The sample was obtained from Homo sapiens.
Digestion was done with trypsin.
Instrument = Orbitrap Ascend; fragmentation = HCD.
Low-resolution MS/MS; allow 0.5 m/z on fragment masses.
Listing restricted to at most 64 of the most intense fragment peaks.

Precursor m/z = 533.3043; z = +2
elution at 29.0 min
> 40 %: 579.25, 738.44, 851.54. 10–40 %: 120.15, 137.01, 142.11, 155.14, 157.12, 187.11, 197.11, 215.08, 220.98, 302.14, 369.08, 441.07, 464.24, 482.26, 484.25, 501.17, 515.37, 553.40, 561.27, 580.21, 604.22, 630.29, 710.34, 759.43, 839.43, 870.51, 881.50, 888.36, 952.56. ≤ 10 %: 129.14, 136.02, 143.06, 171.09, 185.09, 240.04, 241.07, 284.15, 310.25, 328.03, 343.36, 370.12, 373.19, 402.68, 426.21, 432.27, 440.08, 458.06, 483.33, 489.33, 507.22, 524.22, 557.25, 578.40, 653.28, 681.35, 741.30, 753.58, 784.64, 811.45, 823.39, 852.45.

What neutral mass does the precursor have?
M = (m/z − 1.00728) × 2 = 1064.594 Da.

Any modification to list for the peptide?
Yes. The peptide carries the following: a heavy SILAC label on K10.

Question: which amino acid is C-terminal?
That is lysine (K).

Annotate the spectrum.
mz,ion
155.14,y1 +K[+8.0142]
284.15,y2 +E
482.26,y4 +PT
553.40,y5 +A
681.35,y6 +Q
738.44,y7 +G
851.54,y8 +I
952.56,y9 +T
215.08,b2 +IT
197.11,b2-H2O
310.25,b3-H2O
187.11,a2
524.22,precursor-H2O^2
483.33,y4 M+1
852.45,y8 M+1

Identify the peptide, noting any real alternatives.
1. ITIGQAPTEK[+8.0142], confident, 99%

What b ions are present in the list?
b2.